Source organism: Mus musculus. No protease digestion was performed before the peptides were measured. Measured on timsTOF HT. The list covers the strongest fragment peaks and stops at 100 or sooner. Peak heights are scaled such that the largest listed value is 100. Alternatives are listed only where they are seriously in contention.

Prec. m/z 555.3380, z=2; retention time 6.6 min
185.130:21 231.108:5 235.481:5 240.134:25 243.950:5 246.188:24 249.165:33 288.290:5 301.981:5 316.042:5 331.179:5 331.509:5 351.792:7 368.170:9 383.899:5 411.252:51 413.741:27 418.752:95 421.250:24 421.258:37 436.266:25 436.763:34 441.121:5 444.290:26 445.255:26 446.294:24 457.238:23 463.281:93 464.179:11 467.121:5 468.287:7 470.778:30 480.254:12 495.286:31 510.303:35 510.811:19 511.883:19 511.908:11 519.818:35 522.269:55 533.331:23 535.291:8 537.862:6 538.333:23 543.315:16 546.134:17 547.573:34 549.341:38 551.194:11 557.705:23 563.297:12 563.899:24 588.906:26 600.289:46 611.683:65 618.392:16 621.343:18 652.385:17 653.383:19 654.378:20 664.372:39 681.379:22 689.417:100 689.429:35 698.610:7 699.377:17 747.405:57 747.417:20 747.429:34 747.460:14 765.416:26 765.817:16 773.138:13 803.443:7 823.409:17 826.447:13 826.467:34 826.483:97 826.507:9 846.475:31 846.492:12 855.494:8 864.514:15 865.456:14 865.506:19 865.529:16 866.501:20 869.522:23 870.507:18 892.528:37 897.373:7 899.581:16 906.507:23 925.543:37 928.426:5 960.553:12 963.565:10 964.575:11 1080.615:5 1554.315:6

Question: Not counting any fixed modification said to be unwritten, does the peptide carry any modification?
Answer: No modifications to list.

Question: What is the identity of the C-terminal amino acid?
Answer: K, that is, lysine.

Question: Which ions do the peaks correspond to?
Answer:
ion	m/z
b2	185.130
y7^2+	413.741
b4	421.258
y4	446.294
y8^2+	463.281
int VHKD	480.254
y9-18^2+	510.811
y9^2+	519.818
y5-18	543.315
b5	549.341
b6	664.372
y6	689.417
b7-18	747.417
b7	765.416
y7	826.483
b8-18	846.475
y8	925.543
b9	963.565
b9 isotope	964.575

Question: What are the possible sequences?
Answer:
#1 ALVHKDTVVK 0.99

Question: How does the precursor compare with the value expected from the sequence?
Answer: Theoretical m/z 555.3375; mass error +0.9 ppm.

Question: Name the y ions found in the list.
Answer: y4, y6, y7, y8 and y9.

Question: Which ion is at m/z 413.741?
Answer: Peak m/z 413.741 -> y7^2+: the last 7 residues (HKDTVVK), charge 2+.